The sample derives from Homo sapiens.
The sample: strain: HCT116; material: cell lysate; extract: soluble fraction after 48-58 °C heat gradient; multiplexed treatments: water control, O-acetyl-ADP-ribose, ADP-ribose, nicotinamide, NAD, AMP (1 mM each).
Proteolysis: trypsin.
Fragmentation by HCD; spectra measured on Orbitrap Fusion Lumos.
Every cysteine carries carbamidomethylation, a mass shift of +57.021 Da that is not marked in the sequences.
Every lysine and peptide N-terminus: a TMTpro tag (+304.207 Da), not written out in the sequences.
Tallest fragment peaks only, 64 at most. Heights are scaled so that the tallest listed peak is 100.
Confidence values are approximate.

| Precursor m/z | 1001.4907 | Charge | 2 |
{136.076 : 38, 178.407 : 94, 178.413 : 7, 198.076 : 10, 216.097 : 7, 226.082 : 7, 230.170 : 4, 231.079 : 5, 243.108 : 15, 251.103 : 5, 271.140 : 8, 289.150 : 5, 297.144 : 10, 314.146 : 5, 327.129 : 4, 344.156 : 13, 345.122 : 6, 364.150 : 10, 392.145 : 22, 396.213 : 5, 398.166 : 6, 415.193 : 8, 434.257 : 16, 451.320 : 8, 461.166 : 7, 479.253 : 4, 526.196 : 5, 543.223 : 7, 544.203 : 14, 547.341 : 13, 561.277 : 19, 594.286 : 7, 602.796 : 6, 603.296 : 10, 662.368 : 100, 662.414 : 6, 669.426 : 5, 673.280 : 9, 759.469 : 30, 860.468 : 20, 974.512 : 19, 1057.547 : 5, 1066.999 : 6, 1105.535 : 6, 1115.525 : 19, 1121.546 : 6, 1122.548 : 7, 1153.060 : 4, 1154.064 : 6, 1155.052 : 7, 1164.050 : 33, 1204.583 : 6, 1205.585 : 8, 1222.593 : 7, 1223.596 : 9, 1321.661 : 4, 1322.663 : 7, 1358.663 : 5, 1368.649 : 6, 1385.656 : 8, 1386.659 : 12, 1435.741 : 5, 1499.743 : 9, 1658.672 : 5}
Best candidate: ELDPTNM[+15.9949]TYITNQAA 0.99
Modifications: oxidation on M7; Elemental formula: C79[13C]7H137N19[15N]2O31S; Mass error: -0.9 ppm; Backbone bonds with an ion: 9 of 14; From protein: Stress-induced-phosphoprotein 1 (STIP1, P31948); Location: 253-267; Protein's organism: Homo sapiens
Interpreted peaks: imm. Y (136.076); y3-H2O (271.140); y3 (289.150); internal NQA (314.146); internal TNQ (344.156); internal TNQA (415.193); b1 (434.257); internal TYIT (479.253); internal NM[+15.9949]TY (526.196); b2 (547.341); b3 (662.368); b5 (860.468); b6 (974.512); b7-CH4SO (1057.547); b7 (1121.546); b7+i (1122.548); b8-H2O (1204.583); b8-H2O+i (1205.585); b8 (1222.593); b8+i (1223.596); b9-CH4SO (1321.661); b9-CH4SO+i (1322.663); b9 (1385.656); b9+i (1386.659)